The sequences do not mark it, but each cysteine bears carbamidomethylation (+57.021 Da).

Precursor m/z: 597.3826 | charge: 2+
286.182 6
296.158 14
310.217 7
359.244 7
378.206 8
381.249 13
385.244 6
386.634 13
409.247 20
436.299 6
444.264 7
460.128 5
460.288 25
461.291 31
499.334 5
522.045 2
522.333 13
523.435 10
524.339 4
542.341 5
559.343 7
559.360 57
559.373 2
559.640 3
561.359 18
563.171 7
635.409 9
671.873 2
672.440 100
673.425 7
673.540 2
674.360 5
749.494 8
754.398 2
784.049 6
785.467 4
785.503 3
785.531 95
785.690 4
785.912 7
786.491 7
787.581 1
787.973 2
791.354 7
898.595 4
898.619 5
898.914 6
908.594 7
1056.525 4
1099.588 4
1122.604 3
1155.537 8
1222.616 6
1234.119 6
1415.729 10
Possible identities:
1. (pyro)-QALILLVTALR [98%]
Molecular formula: C56H100N14O14 | Calculated monoisotopic mass: 1192.7543 Da | Error: -3.1 ppm | Matched intensity: 56% | Cleavages seen: 6 of 10 | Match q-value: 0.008 | Neutral mass: 1192.751 Da | Residues the ladder does not order: Q1-L3, A9-R11
Fragment assignments: 296.158 b3, 359.244 y3, 385.244 internal-LVTA, 409.247 b4, 460.288 y4, 522.333 b5, 542.341 y5-NH3, 559.360 y5, 635.409 b6, 672.440 y6, 785.531 y7, 898.619 y8

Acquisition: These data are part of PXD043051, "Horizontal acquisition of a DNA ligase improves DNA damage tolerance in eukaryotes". Material from Adineta vaga was analysed. The sample: material: whole animal soluble protein extract. Digest: trypsin. The instrument in this experiment was timsTOF Pro.